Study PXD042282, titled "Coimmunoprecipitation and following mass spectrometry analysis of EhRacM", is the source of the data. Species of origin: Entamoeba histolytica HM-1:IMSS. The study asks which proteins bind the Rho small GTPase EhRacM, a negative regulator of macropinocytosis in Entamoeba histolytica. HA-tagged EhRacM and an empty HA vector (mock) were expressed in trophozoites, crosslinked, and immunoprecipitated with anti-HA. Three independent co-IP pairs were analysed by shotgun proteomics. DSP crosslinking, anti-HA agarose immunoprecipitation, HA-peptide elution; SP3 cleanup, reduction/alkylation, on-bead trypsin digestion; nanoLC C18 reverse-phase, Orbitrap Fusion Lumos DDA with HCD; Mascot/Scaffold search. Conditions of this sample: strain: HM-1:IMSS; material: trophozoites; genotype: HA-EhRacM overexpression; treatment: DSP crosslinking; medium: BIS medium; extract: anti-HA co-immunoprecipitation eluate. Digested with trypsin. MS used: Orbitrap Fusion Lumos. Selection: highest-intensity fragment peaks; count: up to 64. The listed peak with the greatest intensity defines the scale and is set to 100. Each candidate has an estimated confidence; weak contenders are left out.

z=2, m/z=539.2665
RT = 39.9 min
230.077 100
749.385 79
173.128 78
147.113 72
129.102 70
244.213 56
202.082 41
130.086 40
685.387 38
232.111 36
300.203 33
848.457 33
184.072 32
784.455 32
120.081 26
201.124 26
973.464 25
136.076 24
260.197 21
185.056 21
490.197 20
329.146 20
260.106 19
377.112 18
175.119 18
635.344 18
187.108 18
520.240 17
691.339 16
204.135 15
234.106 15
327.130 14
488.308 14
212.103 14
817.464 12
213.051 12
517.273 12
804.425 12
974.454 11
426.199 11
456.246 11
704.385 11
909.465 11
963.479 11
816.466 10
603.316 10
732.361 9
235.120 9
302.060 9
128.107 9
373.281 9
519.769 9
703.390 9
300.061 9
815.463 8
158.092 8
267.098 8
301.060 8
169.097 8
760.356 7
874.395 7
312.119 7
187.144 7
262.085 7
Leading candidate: NDVNM(+15.99)DLIK (99%)
PTMs: oxidation on M5; Molecular formula: C44H76N12O17S; Calculated monoisotopic mass: 1076.5172 Da; Error: +1.1 ppm; Bonds covered: 8 of 8; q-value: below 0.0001; Species: Entamoeba histolytica; Order not shown by the fragments: none
Annotation: 129.102 [y1-H2O], 130.086 [y1-NH3], 147.113 [y1], 202.082 [a2], 213.051 [b2-NH3], 230.077 [b2], 260.197 [y2], 312.119 [b3-NH3], 329.146 [b3], 373.281 [y3], 377.112 [internal-NM(+15.99)D], 488.308 [y4], 490.197 [internal-NM(+15.99)DL], 635.344 [y5], 685.387 [y6-CH4SO], 732.361 [y6-NH3], 749.385 [y6], 784.455 [y7-CH4SO], 848.457 [y7], 963.479 [y8]